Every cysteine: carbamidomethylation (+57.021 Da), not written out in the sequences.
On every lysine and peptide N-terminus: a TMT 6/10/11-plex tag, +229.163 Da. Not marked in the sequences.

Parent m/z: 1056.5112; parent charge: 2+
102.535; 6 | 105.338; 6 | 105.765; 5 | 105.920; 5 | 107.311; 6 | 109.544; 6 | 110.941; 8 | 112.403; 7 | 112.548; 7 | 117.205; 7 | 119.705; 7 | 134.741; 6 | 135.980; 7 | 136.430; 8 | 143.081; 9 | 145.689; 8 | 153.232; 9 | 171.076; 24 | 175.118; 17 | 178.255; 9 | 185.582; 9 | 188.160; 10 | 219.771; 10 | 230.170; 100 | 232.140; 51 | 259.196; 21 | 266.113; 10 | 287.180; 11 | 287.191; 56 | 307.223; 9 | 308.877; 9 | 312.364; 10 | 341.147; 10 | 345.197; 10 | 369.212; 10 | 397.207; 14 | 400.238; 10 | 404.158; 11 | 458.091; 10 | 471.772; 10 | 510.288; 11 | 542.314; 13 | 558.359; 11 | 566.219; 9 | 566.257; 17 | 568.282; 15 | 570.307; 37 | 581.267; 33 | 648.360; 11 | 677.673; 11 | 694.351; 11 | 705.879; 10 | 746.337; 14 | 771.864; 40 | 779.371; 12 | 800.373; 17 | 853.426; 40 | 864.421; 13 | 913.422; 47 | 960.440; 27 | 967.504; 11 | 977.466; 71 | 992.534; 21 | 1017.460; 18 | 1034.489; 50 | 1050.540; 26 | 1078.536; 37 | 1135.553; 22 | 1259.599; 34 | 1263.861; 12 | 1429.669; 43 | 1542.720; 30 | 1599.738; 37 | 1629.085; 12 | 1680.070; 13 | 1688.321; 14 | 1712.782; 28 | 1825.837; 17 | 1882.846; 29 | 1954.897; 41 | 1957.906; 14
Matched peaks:
230.170  whole tag
977.466  y9
287.191  b1
232.140  y2
1034.489  y10
913.422  y18²⁺
1429.669  y14
771.864  y15²⁺
853.426  b7
1599.738  y16
1078.536  b9
570.307  b4
1259.599  y12
581.267  y5
1542.720  y15
1712.782  y17
960.440  y9-NH3
1050.540  a9
171.076  int P[Oxidation]G
1135.553  b10
259.196  a1
1017.460  y10-NH3
1825.837  y18
566.257  int P[Oxidation]P[Oxidation]GPQG
175.118  y1
800.373  y16²⁺
397.207  int P[Oxidation]P[Oxidation]GI
542.314  a4
864.421  y8
694.351  y6
341.147  int GP[Oxidation]P[Oxidation]G
400.238  b2
143.081  int P[Oxidation]G-CO
Plausible peptides:
1. GP[Oxidation]P[Oxidation]GP[Oxidation]P[Oxidation]GPQGP[Oxidation]P[Oxidation]GIGYEGR [75%]

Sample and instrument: Sample from Mus musculus. Sample conditions: strain: C57BL/6J; genotype: wild type. The digesting enzyme was trypsin. Run on Orbitrap Fusion Lumos.